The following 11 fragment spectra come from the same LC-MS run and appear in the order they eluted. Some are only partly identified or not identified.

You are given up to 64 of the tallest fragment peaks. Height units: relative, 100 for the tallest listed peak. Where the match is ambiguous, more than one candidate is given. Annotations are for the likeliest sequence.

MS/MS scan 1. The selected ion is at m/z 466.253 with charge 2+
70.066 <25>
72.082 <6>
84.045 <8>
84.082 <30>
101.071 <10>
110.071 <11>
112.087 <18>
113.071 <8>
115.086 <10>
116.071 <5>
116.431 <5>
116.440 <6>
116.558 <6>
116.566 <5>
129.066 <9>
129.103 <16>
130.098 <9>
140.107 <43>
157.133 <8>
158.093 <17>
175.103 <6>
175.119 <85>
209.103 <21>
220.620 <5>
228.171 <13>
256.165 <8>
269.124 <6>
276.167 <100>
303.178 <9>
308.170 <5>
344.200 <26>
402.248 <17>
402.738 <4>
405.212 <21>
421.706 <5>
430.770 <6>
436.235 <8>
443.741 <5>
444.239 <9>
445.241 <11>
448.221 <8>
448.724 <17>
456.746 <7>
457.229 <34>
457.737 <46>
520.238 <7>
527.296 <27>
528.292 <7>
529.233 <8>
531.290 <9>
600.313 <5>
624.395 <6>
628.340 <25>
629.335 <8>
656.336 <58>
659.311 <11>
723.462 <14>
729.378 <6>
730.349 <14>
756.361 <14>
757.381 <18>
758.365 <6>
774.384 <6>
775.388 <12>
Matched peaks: 84.045 is imm E-H2O; 112.087 is imm R-NH3; 157.133 is a1; 158.093 is y1-NH3; 175.119 is y1; 228.171 is a2; 256.165 is b2; 276.167 is y2; 405.212 is y3; 457.737 is precursor-NH3++; 520.238 is y4; 527.296 is b4; 628.340 is a5; 656.336 is b5; 659.311 is y5-NH3; 730.349 is y6-NH3; 757.381 is b6
Call: K[+56.0262]ARDETR - 0.85; alternatively anything else - 0.15
Matched intensity: 49%
Protein: Melanoma-associated antigen B2 (MAGEB2, O15479)
Organism: Homo sapiens
Neutral mass: 930.491 Da

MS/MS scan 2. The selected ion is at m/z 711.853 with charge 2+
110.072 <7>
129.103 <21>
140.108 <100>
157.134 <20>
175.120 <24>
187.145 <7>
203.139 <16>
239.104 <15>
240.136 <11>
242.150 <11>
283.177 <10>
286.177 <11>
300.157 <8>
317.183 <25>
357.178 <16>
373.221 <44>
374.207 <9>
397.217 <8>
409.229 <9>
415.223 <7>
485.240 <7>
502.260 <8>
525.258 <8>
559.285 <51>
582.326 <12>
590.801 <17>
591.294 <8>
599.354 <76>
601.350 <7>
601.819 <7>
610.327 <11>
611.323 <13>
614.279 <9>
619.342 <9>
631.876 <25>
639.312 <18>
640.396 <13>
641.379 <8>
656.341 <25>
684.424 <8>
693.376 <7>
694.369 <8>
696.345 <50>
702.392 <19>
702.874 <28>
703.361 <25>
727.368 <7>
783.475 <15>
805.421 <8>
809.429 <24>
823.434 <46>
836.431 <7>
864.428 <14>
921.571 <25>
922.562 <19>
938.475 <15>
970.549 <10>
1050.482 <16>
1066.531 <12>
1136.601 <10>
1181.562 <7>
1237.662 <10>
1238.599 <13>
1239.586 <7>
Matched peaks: 110.072 is imm H; 157.134 is a1; 175.120 is y1; 242.150 is b2; 357.178 is b3; 373.221 is y3; 485.240 is b4; 502.260 is y4; 525.258 is y9-NH3++; 559.285 is y5; 614.279 is b5; 696.345 is y6; 727.368 is b6; 809.429 is y7; 836.431 is a7; 864.428 is b7; 938.475 is y8; 1050.482 is b9; 1066.531 is y9; 1181.562 is y10; 1238.599 is y11
Call: K[+56.0262]GDQELHGEPTR - 0.70; alternatively [+56.0262]-KGDQELHGEPTR - 0.15
Protein: Cell adhesion molecule 3 (CADM3, Q8N126)
Organism: Homo sapiens
Neutral mass: 1421.691 Da

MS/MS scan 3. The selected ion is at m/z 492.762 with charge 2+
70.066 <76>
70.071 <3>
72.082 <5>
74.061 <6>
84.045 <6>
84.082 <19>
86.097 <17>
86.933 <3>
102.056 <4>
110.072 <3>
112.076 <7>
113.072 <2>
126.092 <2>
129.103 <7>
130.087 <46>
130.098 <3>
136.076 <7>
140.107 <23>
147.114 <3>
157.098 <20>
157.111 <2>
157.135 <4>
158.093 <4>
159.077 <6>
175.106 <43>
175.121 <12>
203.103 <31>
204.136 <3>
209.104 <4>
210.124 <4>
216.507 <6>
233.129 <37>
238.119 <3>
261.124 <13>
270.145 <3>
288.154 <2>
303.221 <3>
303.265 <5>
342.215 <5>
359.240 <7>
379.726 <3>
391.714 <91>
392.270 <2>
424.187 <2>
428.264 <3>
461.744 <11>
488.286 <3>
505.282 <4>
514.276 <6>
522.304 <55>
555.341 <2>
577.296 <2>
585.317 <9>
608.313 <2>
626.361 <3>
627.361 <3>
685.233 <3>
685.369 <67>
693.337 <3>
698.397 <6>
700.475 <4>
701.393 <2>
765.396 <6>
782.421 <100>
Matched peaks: 70.066 is imm P; 74.061 is a1; 136.076 is imm Y; 157.111 is y1-H2O; 158.093 is y1-NH3; 175.106 is a2; 175.121 is y1; 203.103 is b2; 233.129 is internal-PY-CO; 261.124 is internal-PY; 342.215 is y2-NH3; 359.240 is y2; 391.714 is y5++; 424.187 is internal-PYY; 505.282 is y3-NH3; 522.304 is y3; 608.313 is internal-PYYK[+56.0262]; 685.369 is y4; 765.396 is y5-NH3; 782.421 is y5
Call: TTPYYK[+56.0262]R - 0.90
Matched intensity: 67%
Protein: Pre-mRNA-splicing factor RBM22 (RBM22, Q9NW64)
Organism: Homo sapiens
Neutral mass: 983.509 Da

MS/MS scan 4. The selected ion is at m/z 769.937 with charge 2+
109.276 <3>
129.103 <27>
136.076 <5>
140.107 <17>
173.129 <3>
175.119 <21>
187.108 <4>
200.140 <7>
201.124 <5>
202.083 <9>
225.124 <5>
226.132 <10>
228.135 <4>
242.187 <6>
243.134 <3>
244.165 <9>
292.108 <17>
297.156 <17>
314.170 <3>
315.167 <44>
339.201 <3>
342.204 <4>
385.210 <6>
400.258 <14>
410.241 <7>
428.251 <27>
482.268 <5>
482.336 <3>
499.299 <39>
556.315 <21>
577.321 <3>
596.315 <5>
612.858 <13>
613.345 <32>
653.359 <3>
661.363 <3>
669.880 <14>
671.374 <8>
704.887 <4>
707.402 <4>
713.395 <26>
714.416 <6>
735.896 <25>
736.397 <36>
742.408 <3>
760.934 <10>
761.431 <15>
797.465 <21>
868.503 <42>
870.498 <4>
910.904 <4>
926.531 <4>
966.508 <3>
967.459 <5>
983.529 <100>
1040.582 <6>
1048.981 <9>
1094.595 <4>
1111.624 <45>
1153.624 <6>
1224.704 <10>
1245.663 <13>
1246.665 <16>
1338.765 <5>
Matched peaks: 173.129 is a2; 175.119 is y1; 200.140 is internal-NL-CO; 201.124 is b2; 202.083 is internal-SN; 228.135 is internal-NL; 242.187 is internal-LK; 297.156 is b3-H2O; 315.167 is b3; 400.258 is a4; 410.241 is b4-H2O; 428.251 is b4; 482.268 is y4-NH3; 499.299 is y4; 556.315 is y9++; 596.315 is y5-NH3; 612.858 is y10++; 613.345 is y5; 653.359 is b6-H2O; 661.363 is y11-NH3++; 669.880 is y11++; 671.374 is b6; 704.887 is y12-NH3++; 713.395 is y12++; 714.416 is a7; 742.408 is b7; 760.934 is precursor-H2O++; 761.431 is precursor-NH3++; 797.465 is y6; 868.503 is y7; 926.531 is b8; 966.508 is y8-NH3; 983.529 is y8; 1040.582 is b9; 1094.595 is y9-NH3; 1111.624 is y9; 1224.704 is y10
Call: ISNLKDAK[+56.0262]NPNLR - 0.90
Matched intensity: 71%
Protein: Transcription elongation factor A protein 1 (TCEA1, P23193)
Organism: Homo sapiens
Neutral mass: 1537.859 Da

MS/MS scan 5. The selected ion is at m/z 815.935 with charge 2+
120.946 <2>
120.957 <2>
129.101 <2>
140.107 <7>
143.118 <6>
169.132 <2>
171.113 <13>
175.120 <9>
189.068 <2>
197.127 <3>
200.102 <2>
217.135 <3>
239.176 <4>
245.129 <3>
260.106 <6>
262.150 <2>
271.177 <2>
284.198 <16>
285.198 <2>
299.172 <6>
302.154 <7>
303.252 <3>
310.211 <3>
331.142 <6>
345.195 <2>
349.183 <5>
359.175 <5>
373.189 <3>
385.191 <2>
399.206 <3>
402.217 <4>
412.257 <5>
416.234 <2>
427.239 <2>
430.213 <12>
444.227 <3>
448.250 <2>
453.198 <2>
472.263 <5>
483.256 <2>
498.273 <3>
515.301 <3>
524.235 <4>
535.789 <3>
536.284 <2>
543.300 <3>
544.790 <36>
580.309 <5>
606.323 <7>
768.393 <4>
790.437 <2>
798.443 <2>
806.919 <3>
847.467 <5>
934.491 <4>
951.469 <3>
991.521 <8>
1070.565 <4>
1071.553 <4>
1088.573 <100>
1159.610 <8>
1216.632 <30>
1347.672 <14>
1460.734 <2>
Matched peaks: 143.118 is a2; 171.113 is b2; 175.120 is y1; 260.106 is internal-MGA; 262.150 is y2; 284.198 is b3; 299.172 is internal-GK[+56.0262]G; 302.154 is internal-IMG; 349.183 is y3; 373.189 is internal-IMGA; 448.250 is y4; 472.263 is b5; 483.256 is internal-PGSGK[+56.0262]; 515.301 is a6; 535.789 is y11-H2O++; 543.300 is b6; 544.790 is y11++; 580.309 is y12++; 606.323 is y6; 790.437 is y7; 847.467 is y8; 934.491 is y9; 991.521 is y10; 1070.565 is y11-H2O; 1071.553 is y11-NH3; 1088.573 is y11; 1159.610 is y12; 1216.632 is y13; 1347.672 is y14
Call: AVIMGAPGSGK[+56.0262]GTVSSR - 0.90
Matched intensity: 73%
Protein: GTP:AMP phosphotransferase AK3, mitochondrial (AK3, Q9UIJ7)
Organism: Homo sapiens
Neutral mass: 1629.855 Da

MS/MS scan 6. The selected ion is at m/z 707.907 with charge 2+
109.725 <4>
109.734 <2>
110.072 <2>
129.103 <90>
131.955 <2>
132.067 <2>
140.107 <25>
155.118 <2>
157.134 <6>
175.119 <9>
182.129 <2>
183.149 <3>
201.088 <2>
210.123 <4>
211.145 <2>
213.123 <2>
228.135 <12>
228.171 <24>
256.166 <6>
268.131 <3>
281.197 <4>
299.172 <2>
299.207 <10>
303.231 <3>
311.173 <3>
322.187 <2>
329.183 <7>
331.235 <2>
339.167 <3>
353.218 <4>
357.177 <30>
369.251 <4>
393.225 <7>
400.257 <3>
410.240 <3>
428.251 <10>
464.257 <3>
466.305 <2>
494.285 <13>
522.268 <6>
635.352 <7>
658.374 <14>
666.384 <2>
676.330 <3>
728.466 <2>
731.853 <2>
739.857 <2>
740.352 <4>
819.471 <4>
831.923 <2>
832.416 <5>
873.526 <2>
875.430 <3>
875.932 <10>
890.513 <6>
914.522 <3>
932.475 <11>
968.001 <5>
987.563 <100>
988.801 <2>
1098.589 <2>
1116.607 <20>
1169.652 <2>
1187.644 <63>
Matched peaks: 175.119 is y1; 201.088 is internal-AE; 211.145 is b2-NH3; 228.171 is b2; 256.166 is internal-AK[+56.0262]; 281.197 is b3-H2O; 299.207 is b3; 311.173 is internal-KAE-H2O; 322.187 is y2; 329.183 is internal-KAE; 353.218 is internal-PAK[+56.0262]; 369.251 is internal-AK[+56.0262]I; 393.225 is y3; 400.257 is a4; 410.240 is y6++; 428.251 is b4; 466.305 is internal-PAK[+56.0262]I; 494.285 is y8++; 522.268 is y4; 635.352 is y5; 658.374 is y11++; 666.384 is internal-PAK[+56.0262]IEA; 819.471 is y6; 890.513 is y7; 987.563 is y8; 1098.589 is y9-H2O; 1116.607 is y9; 1187.644 is y10
Call: VKAEPAK[+56.0262]IEAFR - 0.90
Matched intensity: 57%
Protein: Phosphoglycerate kinase 1 (PGK1, P00558)
Organism: Homo sapiens
Neutral mass: 1413.799 Da

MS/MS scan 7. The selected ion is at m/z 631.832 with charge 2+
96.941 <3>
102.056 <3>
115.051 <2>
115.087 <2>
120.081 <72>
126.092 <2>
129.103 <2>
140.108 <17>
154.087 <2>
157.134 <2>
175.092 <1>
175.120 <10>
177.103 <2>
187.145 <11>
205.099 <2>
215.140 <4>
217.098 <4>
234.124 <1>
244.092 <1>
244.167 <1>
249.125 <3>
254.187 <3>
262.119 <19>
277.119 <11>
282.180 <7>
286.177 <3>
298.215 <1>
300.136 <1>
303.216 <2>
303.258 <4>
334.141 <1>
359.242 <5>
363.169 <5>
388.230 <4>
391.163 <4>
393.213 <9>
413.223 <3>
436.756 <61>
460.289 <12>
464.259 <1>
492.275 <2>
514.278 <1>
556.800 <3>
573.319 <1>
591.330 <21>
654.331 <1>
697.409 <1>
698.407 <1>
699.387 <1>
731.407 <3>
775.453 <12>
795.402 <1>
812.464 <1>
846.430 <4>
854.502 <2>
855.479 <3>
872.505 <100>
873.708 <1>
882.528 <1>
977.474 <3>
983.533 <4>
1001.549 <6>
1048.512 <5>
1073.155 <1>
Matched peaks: 102.056 is imm E; 115.051 is b2; 120.081 is imm F; 175.120 is y1; 177.103 is internal-GF-CO; 205.099 is internal-GF; 234.124 is a3; 249.125 is internal-FE-CO; 254.187 is internal-PK[+56.0262]-CO; 262.119 is b3; 277.119 is internal-FE; 282.180 is internal-PK[+56.0262]; 286.177 is internal-TK[+56.0262]; 334.141 is internal-GFE; 359.242 is y2; 363.169 is a4; 388.230 is y5++; 391.163 is b4; 413.223 is internal-PK[+56.0262]M; 436.756 is y6++; 460.289 is y3; 492.275 is y7-H2O++; 573.319 is y4-H2O; 591.330 is y4; 654.331 is b6-H2O; 775.453 is y5; 854.502 is y6-H2O; 855.479 is y6-NH3; 872.505 is y6; 983.533 is y7-H2O; 1001.549 is y7
Call: GGFEPK[+56.0262]MTK[+56.0262]R - 0.90
Matched intensity: 79%
Protein: Mitochondrial import inner membrane translocase subunit TIM14 (DNAJC19, Q96DA6)
Organism: Homo sapiens
Neutral mass: 1261.649 Da

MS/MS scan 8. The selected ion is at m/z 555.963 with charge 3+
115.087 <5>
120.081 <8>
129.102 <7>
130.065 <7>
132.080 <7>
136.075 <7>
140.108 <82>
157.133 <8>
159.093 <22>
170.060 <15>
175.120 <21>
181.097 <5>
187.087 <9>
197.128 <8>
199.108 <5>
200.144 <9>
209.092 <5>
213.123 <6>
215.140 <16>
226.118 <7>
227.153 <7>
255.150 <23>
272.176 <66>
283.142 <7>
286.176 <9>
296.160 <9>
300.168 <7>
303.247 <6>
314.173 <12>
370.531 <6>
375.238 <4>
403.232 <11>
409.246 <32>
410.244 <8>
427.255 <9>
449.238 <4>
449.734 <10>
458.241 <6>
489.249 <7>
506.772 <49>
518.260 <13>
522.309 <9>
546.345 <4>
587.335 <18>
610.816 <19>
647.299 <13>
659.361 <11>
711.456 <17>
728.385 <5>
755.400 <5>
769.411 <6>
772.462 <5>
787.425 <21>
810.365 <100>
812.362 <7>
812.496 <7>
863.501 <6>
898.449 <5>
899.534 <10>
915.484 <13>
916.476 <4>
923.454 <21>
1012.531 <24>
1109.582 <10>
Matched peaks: 120.081 is imm F; 175.120 is y1; 215.140 is a2; 283.142 is internal-PQG; 375.238 is y3; 409.246 is b3-H2O; 427.255 is b3; 449.238 is y8-H2O++; 449.734 is y8-NH3++; 458.241 is y8++; 506.772 is y9++; 522.309 is y4; 610.816 is y11-H2O++; 659.361 is y5; 769.411 is y7-H2O; 787.425 is y7; 898.449 is y8-NH3; 915.484 is y8; 1012.531 is y9; 1109.582 is y10
Call: ELK[+56.0262]EPPQGAHFLSR selected as M+1 - 0.90
Matched intensity: 32%
Protein: Dihydrofolate reductase (DHFR, P00374)
Organism: Homo sapiens
Neutral mass: 1664.867 Da (M+1 peak)

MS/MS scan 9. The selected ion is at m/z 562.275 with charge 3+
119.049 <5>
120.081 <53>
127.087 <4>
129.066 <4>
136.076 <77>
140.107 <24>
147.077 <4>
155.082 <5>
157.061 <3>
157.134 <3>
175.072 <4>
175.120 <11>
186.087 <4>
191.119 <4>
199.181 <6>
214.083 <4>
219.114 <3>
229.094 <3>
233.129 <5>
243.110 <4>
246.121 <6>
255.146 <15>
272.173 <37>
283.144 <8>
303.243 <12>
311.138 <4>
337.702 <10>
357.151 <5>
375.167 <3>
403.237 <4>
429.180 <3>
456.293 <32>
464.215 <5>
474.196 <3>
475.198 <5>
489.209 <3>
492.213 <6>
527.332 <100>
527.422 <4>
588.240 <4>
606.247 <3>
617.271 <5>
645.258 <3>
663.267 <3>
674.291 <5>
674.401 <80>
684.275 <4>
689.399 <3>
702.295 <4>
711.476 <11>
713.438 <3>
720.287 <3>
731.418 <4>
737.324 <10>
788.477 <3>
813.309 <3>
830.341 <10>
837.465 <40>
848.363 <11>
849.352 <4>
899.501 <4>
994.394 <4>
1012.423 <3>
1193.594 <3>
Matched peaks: 120.081 is imm F; 127.087 is internal-GP-CO; 136.076 is imm Y; 147.077 is a2; 155.082 is internal-GP; 157.061 is b2-H2O; 175.072 is b2; 175.120 is y1; 186.087 is internal-GQ; 191.119 is internal-FA-CO; 214.083 is b3-H2O; 219.114 is internal-FA; 229.094 is internal-GGGG; 243.110 is internal-GGQ; 255.146 is y2-NH3; 272.173 is y2; 311.138 is b4-H2O; 337.702 is y5++; 375.167 is internal-GPYG; 403.237 is internal-FAK[+56.0262]; 456.293 is y3; 464.215 is a5; 474.196 is b5-H2O; 489.209 is internal-PYGGGG; 492.213 is b5; 527.332 is y4; 588.240 is b7-H2O; 606.247 is b7; 645.258 is b8-H2O; 663.267 is b8; 674.401 is y5; 702.295 is b9-H2O; 720.287 is b9; 830.341 is b10-H2O; 837.465 is y6; 848.363 is b10; 994.394 is b11-NH3; 1193.594 is y11
Call: SSGPYGGGGQYFAK[+56.0262]PR - 0.90
Matched intensity: 79%
Protein: Heterogeneous nuclear ribonucleoprotein A1 (HNRNPA1, P09651)
Organism: Homo sapiens
Neutral mass: 1683.803 Da

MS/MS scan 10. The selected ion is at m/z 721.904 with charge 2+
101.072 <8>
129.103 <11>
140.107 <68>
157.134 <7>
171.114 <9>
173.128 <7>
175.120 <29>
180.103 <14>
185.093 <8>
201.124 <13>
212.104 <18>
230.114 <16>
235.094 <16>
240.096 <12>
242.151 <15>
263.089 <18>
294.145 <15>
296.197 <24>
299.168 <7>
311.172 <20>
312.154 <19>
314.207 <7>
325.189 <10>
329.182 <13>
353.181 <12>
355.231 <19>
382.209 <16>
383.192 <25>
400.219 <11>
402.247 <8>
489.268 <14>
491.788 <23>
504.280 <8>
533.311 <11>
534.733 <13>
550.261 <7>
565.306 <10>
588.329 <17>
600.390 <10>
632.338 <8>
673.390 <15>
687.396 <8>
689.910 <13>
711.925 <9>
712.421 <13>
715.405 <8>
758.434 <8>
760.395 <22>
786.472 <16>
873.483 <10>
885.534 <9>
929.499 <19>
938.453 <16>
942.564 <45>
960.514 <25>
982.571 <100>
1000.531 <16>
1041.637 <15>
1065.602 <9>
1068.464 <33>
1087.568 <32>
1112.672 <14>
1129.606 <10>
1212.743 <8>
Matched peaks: 171.114 is b2; 175.120 is y1; 355.231 is b3; 402.247 is y3; 588.329 is y4; 687.396 is y5; 758.434 is y6; 929.499 is y8; 1000.531 is y9; 1087.568 is y10
Call: LGK[+56.0262]SAGNAVWLNR selected as M+1 - 0.90
Matched intensity: 15%
Protein: Tyrosine--tRNA ligase, mitochondrial (YARS2, Q9Y2Z4)
Organism: Homo sapiens
Neutral mass: 1441.793 Da (M+1 peak)

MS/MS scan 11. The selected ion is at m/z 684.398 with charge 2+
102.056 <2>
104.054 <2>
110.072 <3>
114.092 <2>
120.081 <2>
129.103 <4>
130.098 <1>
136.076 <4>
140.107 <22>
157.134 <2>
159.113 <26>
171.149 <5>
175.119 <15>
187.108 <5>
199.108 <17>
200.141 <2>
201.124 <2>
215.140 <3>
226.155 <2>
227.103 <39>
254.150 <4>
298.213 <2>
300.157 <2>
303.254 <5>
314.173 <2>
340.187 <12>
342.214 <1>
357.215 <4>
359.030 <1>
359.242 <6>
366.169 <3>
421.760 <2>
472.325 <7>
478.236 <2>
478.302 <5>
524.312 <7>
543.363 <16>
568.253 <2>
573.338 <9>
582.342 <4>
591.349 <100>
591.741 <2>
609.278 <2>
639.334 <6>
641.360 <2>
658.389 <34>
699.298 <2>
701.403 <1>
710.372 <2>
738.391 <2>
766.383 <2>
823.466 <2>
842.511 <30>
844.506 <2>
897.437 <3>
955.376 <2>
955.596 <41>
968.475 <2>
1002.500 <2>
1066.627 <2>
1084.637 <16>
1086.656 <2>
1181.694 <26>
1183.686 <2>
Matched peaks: 102.056 is imm E; 159.113 is a2; 175.119 is y1; 187.108 is b2; 199.108 is internal-PE-CO; 227.103 is internal-PE; 298.213 is internal-LK[+56.0262]; 300.157 is internal-K[+56.0262]D; 340.187 is internal-PEL; 342.214 is y2-NH3; 359.242 is y2; 421.760 is y6++; 472.325 is y3; 478.302 is y7++; 524.312 is internal-PELK[+56.0262]; 543.363 is y4; 582.342 is y9-H2O++; 591.349 is y9++; 639.334 is internal-PELK[+56.0262]D; 641.360 is y5-NH3; 658.389 is y5; 710.372 is internal-PELK[+56.0262]DA; 842.511 is y6; 955.596 is y7; 1066.627 is y8-H2O; 1084.637 is y8; 1181.694 is y9
Call: SVPELK[+56.0262]DALK[+56.0262]R - 0.90
Matched intensity: 79%
Protein: Ubiquitin carboxyl-terminal hydrolase 14 (USP14, P54578)
Organism: Homo sapiens
Neutral mass: 1366.781 Da

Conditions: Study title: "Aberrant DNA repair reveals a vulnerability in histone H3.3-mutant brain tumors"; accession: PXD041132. Sample: Homo sapiens. Conditions of this sample: strain: U2OS; material: cells (histone gel bands from total extract). Proteolysis: trypsin. Fragmentation by HCD; spectra measured on Q Exactive HF.